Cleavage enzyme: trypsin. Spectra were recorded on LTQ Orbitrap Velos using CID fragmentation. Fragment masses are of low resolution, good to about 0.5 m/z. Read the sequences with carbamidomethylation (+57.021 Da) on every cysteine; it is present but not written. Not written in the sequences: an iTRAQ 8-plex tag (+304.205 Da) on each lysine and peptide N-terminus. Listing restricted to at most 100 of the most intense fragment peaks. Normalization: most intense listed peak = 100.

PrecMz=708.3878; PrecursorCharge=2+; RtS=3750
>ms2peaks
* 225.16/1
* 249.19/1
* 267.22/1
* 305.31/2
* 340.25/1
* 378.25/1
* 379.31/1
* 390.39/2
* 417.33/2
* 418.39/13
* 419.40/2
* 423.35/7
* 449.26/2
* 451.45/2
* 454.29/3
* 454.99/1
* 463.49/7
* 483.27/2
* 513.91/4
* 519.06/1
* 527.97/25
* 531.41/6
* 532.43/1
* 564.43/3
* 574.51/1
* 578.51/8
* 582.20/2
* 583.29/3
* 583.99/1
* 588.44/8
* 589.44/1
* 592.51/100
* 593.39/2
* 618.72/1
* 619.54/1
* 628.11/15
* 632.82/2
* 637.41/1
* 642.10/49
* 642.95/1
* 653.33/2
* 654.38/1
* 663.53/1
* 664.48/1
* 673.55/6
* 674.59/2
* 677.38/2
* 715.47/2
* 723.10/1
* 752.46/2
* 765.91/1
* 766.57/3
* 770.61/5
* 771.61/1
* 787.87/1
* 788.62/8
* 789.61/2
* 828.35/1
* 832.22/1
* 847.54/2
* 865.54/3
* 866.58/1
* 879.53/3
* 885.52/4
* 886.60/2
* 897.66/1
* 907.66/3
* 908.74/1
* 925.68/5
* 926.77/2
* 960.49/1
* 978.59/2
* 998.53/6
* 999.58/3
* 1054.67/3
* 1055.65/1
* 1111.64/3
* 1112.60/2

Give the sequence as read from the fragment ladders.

Precursor m/z 708.3878 at 2+ works out to 1414.761 Da neutral mass.

y ladder, read from the C-terminal end, beginning with water plus a proton (19.018):
y? 628.11: +609.09 = residues not identified by this step
y? 715.47: +87.36 = S
y? 885.52: +170.05 = a gap, perhaps A + V, or G + L/I
y? 998.53: +113.01 = L/I
The last y ion falls 417.24 short of MH+, which corresponds to L/I with the terminal +304.21

Start at 1.007 (a proton) and follow the b series from the N-terminus:
b1 418.39: +417.38 = L/I with the terminal +304.21
b2 531.41: +113.02 = L/I
b3 588.44: +57.03 = G
b5 788.62: +200.18 = a gap, perhaps A + E, or L/I + S, or T + V
b6 925.68: +137.06 = H
b7 1054.67: +128.99 = E
What remains between the final b ion and the whole peptide (MH+, less water)? 343.09 = residues not identified by this step

Joining the ladders at b 588.44 and y 715.47: 112.87 = L/I

The steps fix LLGLSHE[343.09 Da], where a mass stands for residues that they leave open. I and L are not distinguished.

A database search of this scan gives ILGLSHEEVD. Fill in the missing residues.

343.09 Da is EVD, whose residues add up to 343.138.
The whole peptide comes to 1414.761 Da, against 1414.761 measured.

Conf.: confident, 99%
Fragment ions: y5 (628.11), y6 +S (715.47), y8 +GL (885.52), y9 +L (998.53), b1 +I (418.39), b2 +L (531.41), b3 +G (588.44), b5 +LS (788.62), b6 +H (925.68), b7 +E (1054.67), b7++ (527.97), b8++ +E (592.51), b9++ +V (642.10), b5-H2O (770.61), b6-H2O (907.66), a1 (390.39), a4 (673.55), b1 13C (419.40), b2 13C (532.43), b3 13C (589.44), b5-H2O 13C (771.61), b5 13C (789.61), y8 13C (886.60), b6-H2O 13C (908.74), b6 13C (926.77), y9 13C (999.58), b7 13C (1055.65)